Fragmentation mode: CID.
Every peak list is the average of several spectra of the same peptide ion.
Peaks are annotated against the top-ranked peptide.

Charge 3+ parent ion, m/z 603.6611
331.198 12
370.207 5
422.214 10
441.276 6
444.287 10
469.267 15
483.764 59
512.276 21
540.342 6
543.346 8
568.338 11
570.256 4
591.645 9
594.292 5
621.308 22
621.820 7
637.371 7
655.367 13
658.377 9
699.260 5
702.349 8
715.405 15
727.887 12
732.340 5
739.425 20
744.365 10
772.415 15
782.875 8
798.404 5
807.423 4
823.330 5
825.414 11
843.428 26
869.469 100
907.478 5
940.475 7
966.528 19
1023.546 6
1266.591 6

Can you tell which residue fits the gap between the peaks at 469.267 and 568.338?
The peaks are 99.071 apart, matching valine (V) with residue mass 99.068.

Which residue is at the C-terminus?
Residue: arginine (R).

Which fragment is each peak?
331.198 is y3+ | 444.287 is y4+ | 543.346 is y5+ | 658.377 is y6+ | 715.405 is y7+ | 772.415 is y8+ | 869.469 is y9+ | 966.528 is y10+ | 483.764 is y10++ | 1023.546 is y11+ | 512.276 is y11++ | 621.308 is y13++ | 469.267 is b5+ | 568.338 is b6+ | 655.367 is b7+ | 843.428 is b9+ | 940.475 is b10+ | 1266.591 is b14+ | 637.371 is b7-H2O+ | 825.414 is b9-H2O+ | 441.276 is a5+ | 540.342 is a6+ | 370.207 is int(GQAL) | 621.820 is y13++ M+1

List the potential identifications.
{"VGQALVSMGPPGGDVLVGR": "99%"}

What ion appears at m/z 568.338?
m/z 568.338 = b6+; the first 6 residues (VGQALV), charge 1+.

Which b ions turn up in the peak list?
b5, b6, b7, b9, b10 and b14.

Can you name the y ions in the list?
y3, y4, y5, y6, y7, y8, y9, y10, y11 and y13.